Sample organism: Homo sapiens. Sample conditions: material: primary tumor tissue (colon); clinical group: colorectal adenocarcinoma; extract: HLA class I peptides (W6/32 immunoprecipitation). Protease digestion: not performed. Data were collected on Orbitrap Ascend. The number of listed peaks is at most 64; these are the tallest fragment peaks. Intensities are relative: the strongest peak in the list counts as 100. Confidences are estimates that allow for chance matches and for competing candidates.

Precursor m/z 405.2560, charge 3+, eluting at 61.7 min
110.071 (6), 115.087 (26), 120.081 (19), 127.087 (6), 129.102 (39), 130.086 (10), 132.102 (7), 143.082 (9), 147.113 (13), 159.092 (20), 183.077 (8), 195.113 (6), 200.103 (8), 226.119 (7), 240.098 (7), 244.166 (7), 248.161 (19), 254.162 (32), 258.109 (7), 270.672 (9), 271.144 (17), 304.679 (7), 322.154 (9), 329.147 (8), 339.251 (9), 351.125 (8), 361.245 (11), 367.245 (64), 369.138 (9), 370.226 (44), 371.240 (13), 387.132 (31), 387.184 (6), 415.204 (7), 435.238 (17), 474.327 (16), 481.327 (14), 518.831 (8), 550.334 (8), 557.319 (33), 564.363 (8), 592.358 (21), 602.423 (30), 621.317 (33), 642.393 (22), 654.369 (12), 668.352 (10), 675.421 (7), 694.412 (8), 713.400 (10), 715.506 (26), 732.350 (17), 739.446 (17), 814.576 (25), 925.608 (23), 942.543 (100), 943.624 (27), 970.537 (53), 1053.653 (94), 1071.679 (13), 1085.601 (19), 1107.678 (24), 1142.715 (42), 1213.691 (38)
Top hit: AAQEVIKIITK
Match probability: 99%
Also possible: n/a
Mods: none
Calculated mass: 1212.7442 Da
Intensity explained: 27%
Order taken from the database: none
Peak identities:
115.087  a2
129.102  y1-H2O
130.086  y1-NH3
143.082  b2
147.113  y1
248.161  y2
271.144  b3
329.147  AQE internal
361.245  y3
474.327  y4
602.423  y5
715.506  y6
814.576  y7
925.608  y8-H2O
943.624  y8
1071.679  y9
1142.715  y10
Another precursor seems to contribute: RPIPQWIRM(ox) (3+), giving b2 254.162, y2 322.154, b3 367.245, y3 435.238, b5 592.358, y4 621.317